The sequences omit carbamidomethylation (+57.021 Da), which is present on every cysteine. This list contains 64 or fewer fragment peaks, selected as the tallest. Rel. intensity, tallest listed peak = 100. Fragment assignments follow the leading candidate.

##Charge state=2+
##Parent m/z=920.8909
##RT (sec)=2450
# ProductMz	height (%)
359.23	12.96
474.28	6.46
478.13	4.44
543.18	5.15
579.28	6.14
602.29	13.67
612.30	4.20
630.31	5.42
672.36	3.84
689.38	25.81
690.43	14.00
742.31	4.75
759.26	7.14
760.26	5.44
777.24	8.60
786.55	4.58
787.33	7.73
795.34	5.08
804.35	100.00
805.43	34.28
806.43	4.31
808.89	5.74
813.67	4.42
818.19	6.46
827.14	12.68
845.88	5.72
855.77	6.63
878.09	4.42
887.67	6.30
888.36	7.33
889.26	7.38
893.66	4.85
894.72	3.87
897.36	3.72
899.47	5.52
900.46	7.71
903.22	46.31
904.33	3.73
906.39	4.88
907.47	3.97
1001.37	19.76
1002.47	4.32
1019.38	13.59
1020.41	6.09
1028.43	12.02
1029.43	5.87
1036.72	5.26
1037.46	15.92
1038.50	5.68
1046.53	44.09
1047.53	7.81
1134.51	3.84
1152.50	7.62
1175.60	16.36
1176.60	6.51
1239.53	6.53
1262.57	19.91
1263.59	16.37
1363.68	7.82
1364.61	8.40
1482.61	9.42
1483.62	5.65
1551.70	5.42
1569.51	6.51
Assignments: 359.23 is y3 | 474.28 is y4 | 602.29 is y5 | 689.38 is y6 | 804.35 is y7 | 1046.53 is y9 | 1175.60 is y10 | 1262.57 is y11 | 1363.68 is y12 | 827.14 is y15++ | 478.13 is b5 | 579.28 is b6 | 795.34 is b8 | 1037.46 is b10 | 1152.50 is b11 | 1239.53 is b12 | 1482.61 is b14 | 1569.51 is b15 | 672.36 is y6-NH3 | 787.33 is y7-NH3 | 899.47 is y8-H2O | 900.46 is y8-NH3 | 1028.43 is y9-H2O | 777.24 is b8-H2O | 906.39 is b9-H2O | 1019.38 is b10-H2O | 1134.51 is b11-H2O | 1551.70 is b15-H2O | 690.43 is y6 isotope | 805.43 is y7 isotope | 1020.41 is b10-H2O isotope | 1038.50 is b10 isotope | 1047.53 is y9 isotope | 1176.60 is y10 isotope | 1263.59 is y11 isotope | 1483.62 is b14 isotope
Possible sequences:
#1 STSSDTSEELN[+0.9840]SQDSPR - confident, 98%
Calculated mass: 1839.7606 Da; Mass error: +3.6 ppm; Explained intensity: 70%; Cleavages seen: 11 of 16; Observed mass: 1839.767 Da

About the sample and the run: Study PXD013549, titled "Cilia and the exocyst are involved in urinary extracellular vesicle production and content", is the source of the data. The material is from Canis lupus familiaris. Sample conditions: strain: MDCK; material: extracellular vesicles from conditioned medium; medium: MEM with 5% exosome-depleted FBS; extract: ultracentrifugation pellet, tryptic digest. Proteolysis: trypsin. Spectra were acquired on LTQ Orbitrap Elite. MS2 resolution: low (0.5 m/z tolerance).